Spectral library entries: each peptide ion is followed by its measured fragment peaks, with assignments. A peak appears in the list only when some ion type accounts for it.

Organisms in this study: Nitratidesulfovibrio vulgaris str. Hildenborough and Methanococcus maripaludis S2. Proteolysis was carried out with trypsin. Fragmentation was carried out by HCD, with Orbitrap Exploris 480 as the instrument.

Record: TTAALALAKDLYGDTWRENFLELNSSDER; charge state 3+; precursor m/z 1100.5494
175.122 20 y1
256.131 31 b3-18
274.141 20 b3
304.163 95 y2
345.179 57 b4
458.264 24 b5
511.288 34 b6-18
529.301 43 b6
624.374 13 b7-18
642.387 17 b7
820.387 14 y7
948.455 76 y15^2
956.550 14 b10
1033.187 17 y27^3
1033.523 40 y27^3+i
1094.557 16 p-18^3
1094.884 40 p-17^3
1116.013 22 y18^2
1172.554 42 y19^2
1230.067 68 y20^2
1294.117 74 y21^2
1329.638 100 y22^2
1386.182 76 y23^2
1421.699 92 y24^2
1478.240 29 y25^2
1498.743 21 b27^2
Confidence: 0.99

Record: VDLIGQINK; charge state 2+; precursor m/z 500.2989
129.103 16 y1-18
147.113 8 y1
186.088 12 int GQ
187.109 21 a2
199.181 23 int LI-28
201.124 6 int DL-28
215.104 38 b2
227.176 7 int LI
228.135 3 int IN
229.118 5 int DL
244.132 4 y2-17
261.157 25 y2
299.172 12 int IGQ
300.191 3 a3
328.188 31 b3
342.204 4 int DLI
374.242 16 y3
412.257 7 int LIGQ
502.299 6 y4
542.297 5 y5-17
559.323 100 y5
672.407 53 y6
785.493 41 y7
900.521 41 y8
Confidence: 0.99

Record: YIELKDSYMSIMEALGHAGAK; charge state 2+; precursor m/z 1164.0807
110.071 31 imm(H)
129.102 100 y1-18
136.076 27 imm(Y)
147.112 13 y1
171.113 12 int LG
242.188 13 int LK
249.161 30 a2
275.170 17 y3
277.155 29 b2
346.210 21 y4
406.198 74 b3
483.270 11 y5
519.275 24 b4
540.284 34 y6
653.376 16 y7
724.406 22 y8
762.398 26 b6
831.409 13 b7-18
849.431 17 b7
853.456 14 y9
904.944 31 y17^2
961.477 48 y18^2
984.498 43 y10
1025.987 18 y19^2
1143.546 21 b9
1155.065 55 p-18^2
1155.581 42 p-17^2
1184.598 44 y12
1230.578 16 b10
1315.650 46 y13
1565.755 21 y15
1680.799 27 y16
Confidence: 0.99

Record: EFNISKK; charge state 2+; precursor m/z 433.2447
102.055 12 a1
120.081 21 imm(F)
129.102 30 y1-18
130.086 10 y1-17
147.113 22 y1
183.114 3 int IS-18
198.124 2 int SK-18
200.140 7 int NI-28
201.124 2 int IS
216.135 23 int SK
228.135 4 int NI
249.124 42 a2
257.198 3 y2-18
259.108 17 b2-18
262.121 4 int FN
275.208 12 y2
277.119 7 b2
295.188 8 y5^2
315.167 3 int NIS
344.229 5 y3-18
362.240 65 y3
368.722 12 y6^2
373.151 48 b3-18
391.158 6 b3
424.238 100 p-18^2
457.311 3 y4-18
475.325 27 y4
486.236 3 b4-18
572.342 13 y5-17
589.367 59 y5
719.377 5 b6
736.436 10 y6
Confidence: 0.99